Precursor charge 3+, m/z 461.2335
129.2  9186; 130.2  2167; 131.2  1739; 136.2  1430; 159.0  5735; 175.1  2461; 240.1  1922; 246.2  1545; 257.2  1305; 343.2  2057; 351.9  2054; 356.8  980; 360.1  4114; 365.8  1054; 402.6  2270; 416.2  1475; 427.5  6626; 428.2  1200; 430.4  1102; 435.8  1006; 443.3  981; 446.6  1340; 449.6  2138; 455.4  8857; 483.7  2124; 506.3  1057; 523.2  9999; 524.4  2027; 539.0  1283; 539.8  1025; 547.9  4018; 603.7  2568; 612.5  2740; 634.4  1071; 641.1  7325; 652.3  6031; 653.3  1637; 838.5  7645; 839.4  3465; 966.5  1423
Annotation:
175.1: y1 +R
246.2: y2 +A
360.1: y3 +N
523.2: y4 +Y
652.3: y5 +E
838.5: y6 +W
966.5: y7 +K
483.7: y7^2
547.9: y8^2 +K
612.5: y9^2 +E
641.1: y10^2 +G
427.5: y10^3
416.2: b4
430.4: b7^2 +KWE
343.2: y3-NH3
506.3: y4-NH3
634.4: y5-H2O
539.0: y8-H2O^2
356.8: b6-H2O^2
365.8: b6^2 or y8^3
455.4: precursor-H2O^3
136.2: immonium Y
524.4: y4 13C
653.3: y5 13C
839.4: y6 13C
Interpretation: TGEKKWEYNAR
Match confidence: very high
PTMs: none
Molecular formula: C61H92N18O19
Theoretical neutral mass: 1380.6786 Da
Precursor mass error: +0.0 ppm
Explained intensity: 70%
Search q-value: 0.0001
Measured neutral mass: 1380.679 Da
Order not shown by the fragments: none

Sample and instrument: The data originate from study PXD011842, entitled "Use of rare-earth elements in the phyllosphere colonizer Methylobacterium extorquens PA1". Taxon: Methylorubrum extorquens PA1. Peptides were generated by digestion with trypsin. For these measurements the instrument was Orbitrap Fusion and fragmentation was done by HCD. Expect fragment mass errors of up to 0.5 m/z.